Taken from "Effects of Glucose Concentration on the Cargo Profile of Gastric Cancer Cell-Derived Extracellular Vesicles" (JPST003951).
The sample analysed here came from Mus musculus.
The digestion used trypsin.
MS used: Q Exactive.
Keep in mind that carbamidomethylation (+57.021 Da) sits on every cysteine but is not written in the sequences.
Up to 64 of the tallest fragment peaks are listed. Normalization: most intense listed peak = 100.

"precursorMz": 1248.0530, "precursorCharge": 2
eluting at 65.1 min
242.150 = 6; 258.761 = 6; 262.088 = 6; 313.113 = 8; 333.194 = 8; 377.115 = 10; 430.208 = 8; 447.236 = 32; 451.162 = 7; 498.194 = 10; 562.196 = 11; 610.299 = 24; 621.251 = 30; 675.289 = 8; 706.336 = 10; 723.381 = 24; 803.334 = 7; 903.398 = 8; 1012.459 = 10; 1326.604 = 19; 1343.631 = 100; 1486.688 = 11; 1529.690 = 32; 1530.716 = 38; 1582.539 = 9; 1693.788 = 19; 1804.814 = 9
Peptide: M[Oxidation]GGDGQLQYWPFSSSDLYNWK
Match probability: 99%
Elemental formula: C114H155N27O35S
Monoisotopic mass: 2494.0900 Da
Bonds covered: 12 of 20
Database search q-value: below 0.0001
Precursor neutral mass: 2494.091 Da
Ions assigned: 242.150 (internal QL), 262.088 (b3), 313.113 (b4-CH4SO), 333.194 (y2), 377.115 (b4), 430.208 (y3-NH3), 447.236 (y3), 498.194 (b6-CH4SO), 562.196 (b6), 610.299 (y4), 621.251 (internal PFSSSD), 675.289 (b7), 723.381 (y5), 803.334 (b8), 1012.459 (y8), 1326.604 (y11-NH3), 1343.631 (y11), 1529.690 (y12)